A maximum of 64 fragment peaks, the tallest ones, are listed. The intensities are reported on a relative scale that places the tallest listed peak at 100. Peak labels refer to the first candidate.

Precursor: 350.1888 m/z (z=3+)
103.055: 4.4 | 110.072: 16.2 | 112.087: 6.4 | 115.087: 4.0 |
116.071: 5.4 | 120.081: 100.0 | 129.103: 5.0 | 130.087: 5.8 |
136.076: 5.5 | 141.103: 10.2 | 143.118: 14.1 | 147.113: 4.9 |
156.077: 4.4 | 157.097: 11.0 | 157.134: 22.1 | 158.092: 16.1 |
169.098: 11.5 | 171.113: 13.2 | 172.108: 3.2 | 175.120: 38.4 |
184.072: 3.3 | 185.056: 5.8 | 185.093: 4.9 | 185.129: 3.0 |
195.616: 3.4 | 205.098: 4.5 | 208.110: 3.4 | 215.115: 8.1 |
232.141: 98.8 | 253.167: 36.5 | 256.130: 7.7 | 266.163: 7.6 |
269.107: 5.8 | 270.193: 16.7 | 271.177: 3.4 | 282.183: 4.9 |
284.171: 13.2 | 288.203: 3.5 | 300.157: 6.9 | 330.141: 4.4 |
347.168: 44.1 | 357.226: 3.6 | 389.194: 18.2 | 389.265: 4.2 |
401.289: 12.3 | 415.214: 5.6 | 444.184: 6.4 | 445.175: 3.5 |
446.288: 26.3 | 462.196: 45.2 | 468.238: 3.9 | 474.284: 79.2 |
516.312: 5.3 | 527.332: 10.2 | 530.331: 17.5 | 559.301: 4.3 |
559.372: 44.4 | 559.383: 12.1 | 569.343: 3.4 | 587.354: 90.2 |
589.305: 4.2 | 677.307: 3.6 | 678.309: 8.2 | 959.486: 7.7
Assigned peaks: {"y1": 175.120, "y2": 232.141, "y3": 347.168, "y4": 462.196, "y8^2": 468.238, "b2": 270.193, "b4": 474.284, "y1-NH3": 158.092, "y2-NH3": 215.115, "y3-NH3": 330.141, "y4-H2O": 444.184, "b2-NH3": 253.167, "a3": 389.265, "a4": 446.288, "int GL-CO": 143.118, "int GL": 171.113, "int FG": 205.098, "immonium R-NH3": 112.087, "immonium F": 120.081}
Suggested sequence: LRFGLDDGR, 99%
Molecular formula: C45H73N15O14
Calculated monoisotopic mass: 1047.5461 Da
Precursor error: -1.5 ppm
Intensity explained: 56%
Bond coverage: 7 of 8
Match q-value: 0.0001
From protein: RNA polymerase sigma factor SigA (sigA, P06224)
Position in protein: 320-328

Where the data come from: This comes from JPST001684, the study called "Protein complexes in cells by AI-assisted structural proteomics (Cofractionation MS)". This one is from Bacillus subtilis subsp. subtilis str. 168. Experimental condition: strain: 168. Protein digestion was performed with trypsin. MS/MS acquired on Q Exactive.